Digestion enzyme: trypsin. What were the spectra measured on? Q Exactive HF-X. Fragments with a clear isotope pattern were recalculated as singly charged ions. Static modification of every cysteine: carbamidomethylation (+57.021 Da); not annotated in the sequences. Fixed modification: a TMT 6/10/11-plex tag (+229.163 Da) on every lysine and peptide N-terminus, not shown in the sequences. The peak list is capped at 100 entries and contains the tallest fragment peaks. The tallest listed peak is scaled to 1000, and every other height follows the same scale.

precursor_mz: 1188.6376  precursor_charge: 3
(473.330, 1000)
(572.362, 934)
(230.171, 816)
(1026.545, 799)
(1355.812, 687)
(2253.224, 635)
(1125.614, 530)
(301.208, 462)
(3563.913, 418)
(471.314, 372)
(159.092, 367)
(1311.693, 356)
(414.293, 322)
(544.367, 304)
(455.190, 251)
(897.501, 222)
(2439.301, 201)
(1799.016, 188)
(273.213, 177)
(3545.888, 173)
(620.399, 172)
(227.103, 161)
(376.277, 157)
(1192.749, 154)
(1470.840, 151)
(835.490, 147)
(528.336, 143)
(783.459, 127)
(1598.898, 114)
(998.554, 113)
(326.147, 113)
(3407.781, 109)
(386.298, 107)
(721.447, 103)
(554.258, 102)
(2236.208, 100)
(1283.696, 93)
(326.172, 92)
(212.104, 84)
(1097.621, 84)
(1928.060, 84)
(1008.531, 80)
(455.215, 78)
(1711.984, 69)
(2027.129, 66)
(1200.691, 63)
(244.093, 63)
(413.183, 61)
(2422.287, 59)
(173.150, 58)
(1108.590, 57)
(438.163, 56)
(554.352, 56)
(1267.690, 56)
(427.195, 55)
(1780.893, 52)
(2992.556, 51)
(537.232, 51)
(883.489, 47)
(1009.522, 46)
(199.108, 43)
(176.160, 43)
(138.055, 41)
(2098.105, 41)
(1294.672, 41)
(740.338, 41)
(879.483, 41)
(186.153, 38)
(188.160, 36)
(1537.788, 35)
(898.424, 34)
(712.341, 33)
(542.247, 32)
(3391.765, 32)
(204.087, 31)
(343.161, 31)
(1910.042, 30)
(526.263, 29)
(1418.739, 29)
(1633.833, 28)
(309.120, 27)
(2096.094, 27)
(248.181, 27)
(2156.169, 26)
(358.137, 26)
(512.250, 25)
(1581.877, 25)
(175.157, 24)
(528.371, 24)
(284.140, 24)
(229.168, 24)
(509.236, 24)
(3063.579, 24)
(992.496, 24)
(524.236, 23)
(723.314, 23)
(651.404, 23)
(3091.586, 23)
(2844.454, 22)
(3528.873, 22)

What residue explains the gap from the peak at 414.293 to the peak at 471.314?
Spacing 57.021 -> glycine (G), residue mass 57.021.

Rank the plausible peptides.
ALGTPNNEVWPEVESLQDYKNTFPK
Match probability: 0.99

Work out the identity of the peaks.
376.277	y1
473.330	y2
620.399	y3
721.447	y4
835.490	y5
1192.749	y6
1355.812	y7
1470.840	y8
1598.898	y9
1711.984	y10
1799.016	y11
1928.060	y12
2027.129	y13
2156.169	y14
2253.224	y15
2439.301	y16
2992.556	y21
301.208	b1
414.293	b2
471.314	b3
572.362	b4
783.459	b6
897.501	b7
1026.545	b8
1125.614	b9
1311.693	b10
1537.788	b12
3091.586	b23
1581.877	y9-NH3
1910.042	y12-H2O
2236.208	y15-NH3
2422.287	y16-NH3
554.352	b4-H2O
651.404	b5-H2O
879.483	b7-H2O
1008.531	b8-H2O
1009.522	b8-NH3
1108.590	b9-NH3
1294.672	b10-NH3
273.213	a1
386.298	a2
544.367	a4
998.554	a8
1097.621	a9
1283.696	a10
3063.579	a23
3563.913	prec
199.108	internal TP
212.104	internal PN
227.103	internal PE
244.093	internal NE
284.140	internal WP
326.147	internal PNN
326.172	internal PEV
343.161	internal NEV
358.137	internal NNE
413.183	internal WPE
427.195	internal TPNN
455.190	internal PNNE
455.215	internal PEVE
512.250	internal EVWP
542.247	internal PEVES
554.258	internal PNNEV
740.338	internal PNNEVW
159.092	imm(W)
230.171	tag ion

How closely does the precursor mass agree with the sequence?
Calculated m/z 1188.6378 implies an error of -0.2 ppm.

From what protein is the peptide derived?
Cyclin-dependent kinase 1 (CDK1, P06493), residues 219 to 243.